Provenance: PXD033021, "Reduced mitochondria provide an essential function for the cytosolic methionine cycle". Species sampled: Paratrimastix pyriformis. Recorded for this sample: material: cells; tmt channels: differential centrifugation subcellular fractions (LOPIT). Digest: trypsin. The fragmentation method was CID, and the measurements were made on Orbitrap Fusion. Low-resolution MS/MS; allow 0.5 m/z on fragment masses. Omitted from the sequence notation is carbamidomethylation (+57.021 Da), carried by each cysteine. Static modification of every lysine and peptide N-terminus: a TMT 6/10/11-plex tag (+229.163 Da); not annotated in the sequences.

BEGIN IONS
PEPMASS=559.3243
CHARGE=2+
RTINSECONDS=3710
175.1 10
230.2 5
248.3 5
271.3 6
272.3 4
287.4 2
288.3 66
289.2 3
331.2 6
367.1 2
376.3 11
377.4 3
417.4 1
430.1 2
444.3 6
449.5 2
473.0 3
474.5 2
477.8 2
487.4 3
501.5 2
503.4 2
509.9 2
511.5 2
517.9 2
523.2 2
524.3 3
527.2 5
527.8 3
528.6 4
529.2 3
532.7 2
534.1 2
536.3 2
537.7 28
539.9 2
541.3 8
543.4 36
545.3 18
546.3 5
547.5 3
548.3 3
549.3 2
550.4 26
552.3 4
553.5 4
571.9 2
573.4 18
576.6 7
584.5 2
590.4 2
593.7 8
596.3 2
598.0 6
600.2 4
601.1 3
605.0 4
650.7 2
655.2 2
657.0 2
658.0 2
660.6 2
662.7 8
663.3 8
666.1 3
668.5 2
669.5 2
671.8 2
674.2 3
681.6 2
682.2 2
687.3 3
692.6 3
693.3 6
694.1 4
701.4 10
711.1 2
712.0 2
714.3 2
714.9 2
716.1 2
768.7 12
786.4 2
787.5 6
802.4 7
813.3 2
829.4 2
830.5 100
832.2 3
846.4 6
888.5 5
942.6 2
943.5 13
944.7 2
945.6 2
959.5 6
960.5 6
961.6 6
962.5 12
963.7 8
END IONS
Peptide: TLQ(+0.98)QEIR
Certainty: 0.98
PTMs: deamidation on Q3; Chemical formula: C45[13C]4H85N12[15N]O16; Intensity explained: 46%; Bond coverage: 6 of 6; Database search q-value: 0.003; Protein match: BAR domain (PAPYR_4423, A0ABQ8UKC2); Residues: 238-244; Taxon: Paratrimastix pyriformis; Precursor neutral mass: 1116.634 Da; Order not fixed by the main ion series: none
Peak assignments:
- y1, 175.1
- y2-NH3, 271.3
- y2, 288.3
- b1, 331.2
- b2, 444.3
- y4, 545.3
- y4 M+1, 546.3
- parent-H2O++, 550.4
- b3, 573.4
- b4, 701.4
- y6, 787.5
- a5, 802.4
- b5, 830.5
- b6, 943.5
- b6 M+1, 944.7